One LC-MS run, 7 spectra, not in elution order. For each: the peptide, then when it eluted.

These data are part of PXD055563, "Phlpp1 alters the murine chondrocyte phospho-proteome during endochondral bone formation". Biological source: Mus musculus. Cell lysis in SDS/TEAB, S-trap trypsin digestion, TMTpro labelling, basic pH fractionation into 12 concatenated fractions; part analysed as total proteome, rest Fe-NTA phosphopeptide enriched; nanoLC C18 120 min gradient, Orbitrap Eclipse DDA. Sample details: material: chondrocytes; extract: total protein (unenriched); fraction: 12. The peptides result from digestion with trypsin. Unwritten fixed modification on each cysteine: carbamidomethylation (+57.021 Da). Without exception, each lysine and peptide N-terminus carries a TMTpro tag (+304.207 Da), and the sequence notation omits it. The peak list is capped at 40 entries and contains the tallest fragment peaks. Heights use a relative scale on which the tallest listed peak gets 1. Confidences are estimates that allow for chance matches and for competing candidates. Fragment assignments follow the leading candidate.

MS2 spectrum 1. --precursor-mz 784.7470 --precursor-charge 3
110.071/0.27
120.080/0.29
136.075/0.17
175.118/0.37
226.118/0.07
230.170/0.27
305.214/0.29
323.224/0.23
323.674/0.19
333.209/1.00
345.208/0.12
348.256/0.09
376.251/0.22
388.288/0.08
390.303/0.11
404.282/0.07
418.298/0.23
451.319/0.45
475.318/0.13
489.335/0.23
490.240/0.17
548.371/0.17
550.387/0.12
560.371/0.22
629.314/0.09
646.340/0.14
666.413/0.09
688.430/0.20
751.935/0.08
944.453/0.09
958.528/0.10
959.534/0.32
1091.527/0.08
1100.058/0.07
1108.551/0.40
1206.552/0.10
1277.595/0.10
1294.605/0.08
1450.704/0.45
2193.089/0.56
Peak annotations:
175.118: y1
490.240: y3
646.340: y4
323.674: y4^2
1108.551: y8
1294.605: y10
1450.704: y12
376.251: b1
489.335: b2
560.371: b3
688.430: b4
629.314: y4-NH3
944.453: y7-NH3
1091.527: y8-NH3
1206.552: y9-NH3
1277.595: y10-NH3
348.256: a1
120.080: imm(F)
305.214: whole tag
Likeliest peptide: ALAQVDGVADFTVDRWER
Estimated confidence: 0.99
Recorded at 100.4 min

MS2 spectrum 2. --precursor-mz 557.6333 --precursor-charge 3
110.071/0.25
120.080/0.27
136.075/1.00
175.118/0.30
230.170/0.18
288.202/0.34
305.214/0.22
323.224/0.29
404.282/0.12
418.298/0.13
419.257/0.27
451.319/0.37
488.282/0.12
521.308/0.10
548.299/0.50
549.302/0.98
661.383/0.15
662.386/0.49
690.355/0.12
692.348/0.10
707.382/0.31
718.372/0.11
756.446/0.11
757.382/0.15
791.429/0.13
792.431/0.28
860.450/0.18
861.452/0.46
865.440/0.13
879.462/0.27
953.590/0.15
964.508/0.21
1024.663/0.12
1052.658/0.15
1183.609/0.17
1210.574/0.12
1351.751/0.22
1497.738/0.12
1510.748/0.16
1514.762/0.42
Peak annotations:
175.118: y1
288.202: y2
488.282: y4
718.372: y6
865.440: y7
964.508: y8
1210.574: y10
707.382: b3
1183.609: b7
692.348: b9^2
690.355: b3-NH3
120.080: imm(F)
305.214: whole tag
Likeliest peptide: RMDVFTEAELR
Estimated confidence: 0.99
Recorded at 75.7 min

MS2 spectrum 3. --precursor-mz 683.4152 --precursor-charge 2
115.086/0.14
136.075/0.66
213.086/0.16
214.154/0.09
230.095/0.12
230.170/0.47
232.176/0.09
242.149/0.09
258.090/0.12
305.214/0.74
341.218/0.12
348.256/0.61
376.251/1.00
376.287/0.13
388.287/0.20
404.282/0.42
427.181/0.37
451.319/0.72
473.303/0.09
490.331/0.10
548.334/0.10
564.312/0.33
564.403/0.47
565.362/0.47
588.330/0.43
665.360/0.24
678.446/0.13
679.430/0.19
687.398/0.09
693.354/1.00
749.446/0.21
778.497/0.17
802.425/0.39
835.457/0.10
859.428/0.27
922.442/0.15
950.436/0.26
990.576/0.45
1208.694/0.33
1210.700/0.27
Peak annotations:
451.319: y1
564.403: y2
679.430: y3
778.497: y4
990.576: y6
376.251: b1
473.303: b2
588.330: b3
687.398: b4
802.425: b5
348.256: a1
427.181: internal PDVD
305.214: whole tag
Likeliest peptide: APDVDIK
Estimated confidence: 0.99
Recorded at 69.0 min

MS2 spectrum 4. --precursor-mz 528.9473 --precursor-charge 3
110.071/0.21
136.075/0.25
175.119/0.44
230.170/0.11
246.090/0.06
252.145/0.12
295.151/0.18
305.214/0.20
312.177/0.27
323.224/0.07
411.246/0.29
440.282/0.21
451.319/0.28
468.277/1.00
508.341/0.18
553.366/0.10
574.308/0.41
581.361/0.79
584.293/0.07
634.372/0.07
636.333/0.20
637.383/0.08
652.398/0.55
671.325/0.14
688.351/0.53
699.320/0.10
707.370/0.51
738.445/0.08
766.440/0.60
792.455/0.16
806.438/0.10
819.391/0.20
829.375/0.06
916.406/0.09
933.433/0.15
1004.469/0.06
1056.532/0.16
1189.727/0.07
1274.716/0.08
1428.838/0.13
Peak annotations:
175.119: y1
312.177: y2
411.246: y3
574.308: y4
688.351: y5
819.391: y6
933.433: y7
1004.469: y8
468.277: b1
581.361: b2
652.398: b3
766.440: b4
295.151: y2-NH3
671.325: y5-NH3
916.406: y7-NH3
440.282: a1
553.366: a2
738.445: a4
246.090: internal NM
110.071: imm(H)
136.075: imm(Y)
305.214: whole tag
Likeliest peptide: YLANMNYVHR
Estimated confidence: 0.99
Recorded at 65.8 min

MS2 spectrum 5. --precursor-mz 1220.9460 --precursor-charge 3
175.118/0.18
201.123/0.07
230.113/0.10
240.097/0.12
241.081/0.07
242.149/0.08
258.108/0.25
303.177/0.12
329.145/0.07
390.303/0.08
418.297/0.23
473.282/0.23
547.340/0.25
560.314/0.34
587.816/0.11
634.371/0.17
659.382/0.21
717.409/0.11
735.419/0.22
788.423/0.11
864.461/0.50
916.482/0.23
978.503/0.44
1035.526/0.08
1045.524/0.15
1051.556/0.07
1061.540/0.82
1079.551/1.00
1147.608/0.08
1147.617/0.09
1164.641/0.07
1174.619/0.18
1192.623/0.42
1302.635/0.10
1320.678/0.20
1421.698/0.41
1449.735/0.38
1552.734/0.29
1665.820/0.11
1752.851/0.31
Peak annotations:
175.118: y1
303.177: y2
473.282: y4
560.314: y5
659.382: y6
788.423: y7
916.482: y8
1045.524: y9
1421.698: y12
1552.734: y13
1665.820: y14
1752.851: y15
418.297: b1
547.340: b2
634.371: b3
735.419: b4
864.461: b5
978.503: b6
1079.551: b7
1449.735: b10
1302.635: y11-H2O
717.409: b4-H2O
1061.540: b7-H2O
1174.619: b8-H2O
390.303: a1
1051.556: a7
201.123: internal SI
230.113: internal TQ
240.097: internal QE-H2O
242.149: internal LQ
258.108: internal QE
329.145: internal QEA
Likeliest peptide: LESTENTLQEATSSISLMTQFEQEVSGLQR
Estimated confidence: 0.99
Recorded at 131.2 min

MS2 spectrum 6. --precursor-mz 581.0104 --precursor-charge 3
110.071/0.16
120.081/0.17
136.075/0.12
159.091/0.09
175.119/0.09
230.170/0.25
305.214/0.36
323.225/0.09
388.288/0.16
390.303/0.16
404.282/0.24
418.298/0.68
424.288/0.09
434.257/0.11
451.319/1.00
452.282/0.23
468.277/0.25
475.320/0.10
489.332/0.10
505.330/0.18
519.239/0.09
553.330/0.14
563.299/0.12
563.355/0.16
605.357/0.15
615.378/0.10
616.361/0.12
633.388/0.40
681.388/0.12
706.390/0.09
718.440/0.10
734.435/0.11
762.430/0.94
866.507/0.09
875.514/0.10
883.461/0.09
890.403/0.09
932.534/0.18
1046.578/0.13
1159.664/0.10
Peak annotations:
451.319: y1
866.507: y5
418.298: b1
505.330: b2
633.388: b3
762.430: b4
875.514: b5
932.534: b6
1046.578: b7
1159.664: b8
615.378: b3-H2O
616.361: b3-NH3
390.303: a1
734.435: a4
305.214: whole tag
Likeliest peptide: ISQEIGNLMK
Estimated confidence: 0.99
Recorded at 99.8 min

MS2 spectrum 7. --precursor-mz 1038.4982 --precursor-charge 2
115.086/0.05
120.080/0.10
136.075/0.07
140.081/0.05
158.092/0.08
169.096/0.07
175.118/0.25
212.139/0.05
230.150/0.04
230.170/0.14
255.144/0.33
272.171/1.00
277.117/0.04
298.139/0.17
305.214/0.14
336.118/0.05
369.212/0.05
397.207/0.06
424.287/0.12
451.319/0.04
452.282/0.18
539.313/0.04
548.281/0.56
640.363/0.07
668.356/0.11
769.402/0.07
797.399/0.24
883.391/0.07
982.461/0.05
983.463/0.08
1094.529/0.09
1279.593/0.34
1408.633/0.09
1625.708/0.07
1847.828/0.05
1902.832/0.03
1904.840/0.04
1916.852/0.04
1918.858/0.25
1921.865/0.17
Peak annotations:
175.118: y1
272.171: y2
548.281: y4
883.391: y7
982.461: y8
1279.593: y11
1408.633: y12
452.282: b1
539.313: b2
668.356: b3
797.399: b4
1094.529: b7
158.092: y1-NH3
255.144: y2-NH3
424.287: a1
640.363: a3
769.402: a4
169.096: internal PA
277.117: internal FE
298.139: internal EPA
336.118: internal YGD
397.207: internal PAEV
120.080: imm(F)
136.075: imm(Y)
305.214: whole tag
Likeliest peptide: FSEEPAEVYGDFEPR
Estimated confidence: 0.99
Recorded at 90.4 min